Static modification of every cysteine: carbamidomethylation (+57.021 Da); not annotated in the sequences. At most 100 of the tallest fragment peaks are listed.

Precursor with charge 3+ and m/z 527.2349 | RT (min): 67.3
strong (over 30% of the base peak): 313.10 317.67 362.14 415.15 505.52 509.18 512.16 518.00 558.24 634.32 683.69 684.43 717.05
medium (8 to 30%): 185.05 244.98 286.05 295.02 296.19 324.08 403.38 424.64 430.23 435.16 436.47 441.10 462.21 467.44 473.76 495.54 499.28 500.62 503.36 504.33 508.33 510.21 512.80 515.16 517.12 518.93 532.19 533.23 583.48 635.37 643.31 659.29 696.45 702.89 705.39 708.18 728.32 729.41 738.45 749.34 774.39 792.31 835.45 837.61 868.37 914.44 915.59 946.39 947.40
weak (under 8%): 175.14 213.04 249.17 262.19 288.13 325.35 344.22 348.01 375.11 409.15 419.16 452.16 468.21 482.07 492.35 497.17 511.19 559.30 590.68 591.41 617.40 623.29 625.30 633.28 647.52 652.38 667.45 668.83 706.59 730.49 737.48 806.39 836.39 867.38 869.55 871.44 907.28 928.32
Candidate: VADEPFDGDPNKFE
Estimated probability: 0.99
Mods: none | Formula: C70H98N16O26 | Mass error: -0.6 ppm | Bonds covered: 10 of 13 | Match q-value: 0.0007 | Species: Thermaerobacillus caldiproteolyticus
Annotated peaks:
- b3+, 286.05
- y2+, 295.02
- y5++, 317.67
- y6++, 375.11
- b4+, 415.15
- b9++, 473.76
- b5+, 512.16
- y10++, 583.48
- y5+, 634.32
- y5+ isotope, 635.37
- b12++, 643.31
- b6+, 659.29
- y12++, 705.39
- b13++, 717.05
- y6+, 749.34
- b7+, 774.39
- y7+, 806.39
- b9-H2O+, 928.32
- b9+, 946.39
- b9+ isotope, 947.40

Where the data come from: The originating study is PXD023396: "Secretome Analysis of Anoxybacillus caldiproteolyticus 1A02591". The sample was obtained from Thermaerobacillus caldiproteolyticus. Sample details: strain: 1A02591; material: culture supernatant (secretome); medium: casein medium (0.3% casein, 0.2% yeast extract, artificial seawater, pH 7.5); time: 12 h growth at 55°C; extract: TCA/acetone precipitated proteins, trypsin digest; genome: JAEILW000000000. The protein sample was treated with trypsin for digestion. Setup: LTQ Orbitrap Elite, CID. Low-resolution MS/MS; allow 0.5 m/z on fragment masses.